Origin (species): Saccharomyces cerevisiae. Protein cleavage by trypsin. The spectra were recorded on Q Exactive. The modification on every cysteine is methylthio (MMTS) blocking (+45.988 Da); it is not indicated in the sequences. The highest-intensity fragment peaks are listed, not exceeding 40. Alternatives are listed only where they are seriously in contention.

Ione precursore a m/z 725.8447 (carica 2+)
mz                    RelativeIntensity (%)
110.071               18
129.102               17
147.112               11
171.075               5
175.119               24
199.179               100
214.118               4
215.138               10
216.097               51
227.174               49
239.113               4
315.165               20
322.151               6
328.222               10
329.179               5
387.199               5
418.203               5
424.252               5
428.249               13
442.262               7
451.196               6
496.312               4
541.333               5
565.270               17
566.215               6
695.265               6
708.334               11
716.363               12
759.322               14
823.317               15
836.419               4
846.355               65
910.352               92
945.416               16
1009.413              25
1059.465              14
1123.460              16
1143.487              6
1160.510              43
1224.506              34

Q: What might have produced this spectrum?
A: IITNVSQEDEM[Oxidation]R (0.99)

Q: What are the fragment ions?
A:
175.119: y_1 +R
322.151: y_2 +M[Oxidation]
451.196: y_3 +E
566.215: y_4 +D
695.265: y_5 +E
823.317: y_6 +Q
910.352: y_7 +S
1009.413: y_8 +V
1123.460: y_9 +N
1224.506: y_10 +T
227.174: b_2 +II
328.222: b_3 +T
442.262: b_4 +N
541.333: b_5 +V
759.322: y_6-CH4SO
846.355: y_7-CH4SO
945.416: y_8-CH4SO
1059.465: y_9-CH4SO
1160.510: y_10-CH4SO
424.252: b_4-H2O
199.179: a_2
214.118: NV internal
215.138: IT internal
216.097: TN internal
315.165: TNV internal
329.179: ITN internal
428.249: ITNV internal

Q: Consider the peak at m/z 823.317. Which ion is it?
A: Ion: y_6. m/z: 823.317. Corresponds to the last 6 residues (QEDEMR), charge 1+.

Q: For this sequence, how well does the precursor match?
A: Calculated m/z 725.8458 implies an error of -1.5 ppm.